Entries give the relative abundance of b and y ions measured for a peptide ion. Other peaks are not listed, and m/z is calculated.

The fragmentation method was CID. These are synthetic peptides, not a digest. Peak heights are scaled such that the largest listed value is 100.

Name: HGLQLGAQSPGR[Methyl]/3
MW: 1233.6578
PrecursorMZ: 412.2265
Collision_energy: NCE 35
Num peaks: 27
154.589 2 b3^2
172.108 7 y3^2
189.135 2 y1
215.624 7 y4^2
218.619 1 b4^2
246.156 4 y2
275.161 8 b5^2
279.653 13 y5^2
303.672 33 b6^2
308.172 1 b3
315.172 8 y6^2
339.190 82 b7^2
343.209 54 y3
343.683 5 y7^2
400.225 100 y8^2
403.219 59 b8^2
430.241 51 y4
436.230 11 b4
446.735 48 b9^2
549.314 14 b5
558.299 29 y5
606.336 38 b6
629.337 4 y6
677.373 16 b7
686.358 2 y7
805.432 3 b8
892.464 1 b9

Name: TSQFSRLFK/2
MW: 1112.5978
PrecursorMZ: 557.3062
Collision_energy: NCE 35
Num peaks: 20
189.087 9 b2
294.181 26 y2
317.146 8 b3
354.177 2 b6^2
399.237 2 y6^2
407.265 12 y3
410.719 4 b7^2
463.266 71 y7^2
464.214 11 b4
484.253 4 b8^2
506.782 51 y8^2
551.246 2 b5
563.366 6 y4
650.398 66 y5
707.347 25 b6
797.467 99 y6
820.431 60 b7
925.525 28 y7
967.500 100 b8
1012.557 1 y8

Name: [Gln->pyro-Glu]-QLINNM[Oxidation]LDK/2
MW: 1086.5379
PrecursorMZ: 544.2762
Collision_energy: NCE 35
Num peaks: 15
225.123 2 b2
261.633 1 y4^2
262.140 20 y2
338.207 29 b3
375.224 18 y3
432.218 75 y7^2
452.250 16 b4
522.259 40 y4
566.293 12 b5
636.302 55 y5
713.329 24 b6
750.345 100 y6
826.413 21 b7
863.429 2 y7
941.440 24 b8

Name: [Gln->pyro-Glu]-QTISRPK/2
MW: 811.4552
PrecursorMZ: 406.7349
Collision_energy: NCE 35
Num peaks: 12
147.113 2 y1
213.087 2 b2
244.166 37 y2
300.695 26 y5^2
326.171 4 b3
351.219 4 y6^2
400.267 28 y3
413.203 3 b4
487.299 100 y4
569.304 54 b5
600.383 9 y5
666.357 3 b6

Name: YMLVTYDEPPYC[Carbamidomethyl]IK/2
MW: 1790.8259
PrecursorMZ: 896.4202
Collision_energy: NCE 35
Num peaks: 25
295.111 7 b2
408.195 13 b3
420.228 9 y3
507.264 9 b4
583.291 1 y4
592.768 1 y9^2
608.311 6 b5
643.292 2 y10^2
680.344 6 y5
749.368 10 y12^2
771.375 7 b6
777.396 100 y6
814.889 2 y13^2
886.401 6 b7
906.439 9 y7
1015.444 20 b8
1021.466 36 y8
1112.497 2 b9
1184.529 35 y9
1285.577 67 y10
1372.613 10 b11
1384.645 15 y11
1497.729 6 y12
1532.644 3 b12
1645.728 5 b13

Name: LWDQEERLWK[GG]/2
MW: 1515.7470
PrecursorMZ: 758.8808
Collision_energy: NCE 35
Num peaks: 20
261.156 41 y1
300.171 9 b2
415.198 5 b3
447.235 34 y2
535.767 1 b8^2
543.256 4 b4
560.319 9 y3
609.299 11 y8^2
628.807 5 b9^2
672.299 5 b5
702.339 24 y9^2
716.420 16 y4
801.341 3 b6
845.463 16 y5
957.442 19 b7
974.505 14 y6
1070.526 47 b8
1102.564 10 y7
1217.591 28 y8
1256.606 100 b9

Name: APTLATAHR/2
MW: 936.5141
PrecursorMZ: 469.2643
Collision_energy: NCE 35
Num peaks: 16
169.097 8 b2
175.119 10 y1
270.145 13 b3
312.178 17 y2
334.696 4 y6^2
383.215 38 y3
385.219 33 y7^2
433.746 81 y8^2
454.266 14 b5
484.263 66 y4
555.300 100 y5
626.351 3 b7
668.384 41 y6
763.410 11 b8
769.432 40 y7
866.484 1 y8

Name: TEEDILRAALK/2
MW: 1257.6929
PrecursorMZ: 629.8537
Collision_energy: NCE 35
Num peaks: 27
231.098 20 b2
260.197 16 y2
331.234 5 y3
336.232 2 y6^2
360.140 7 b3
392.774 12 y7^2
402.271 14 y4
429.222 13 b7^2
450.287 16 y8^2
464.740 12 b8^2
475.167 19 b4
500.259 23 b9^2
514.809 100 y9^2
556.801 9 b10^2
558.372 30 y5
579.330 20 y10^2
588.251 11 b5
671.456 44 y6
701.335 7 b6
784.540 35 y7
857.436 18 b7
899.567 29 y8
928.473 12 b8
999.511 54 b9
1028.610 30 y9
1112.595 67 b10
1157.652 1 y10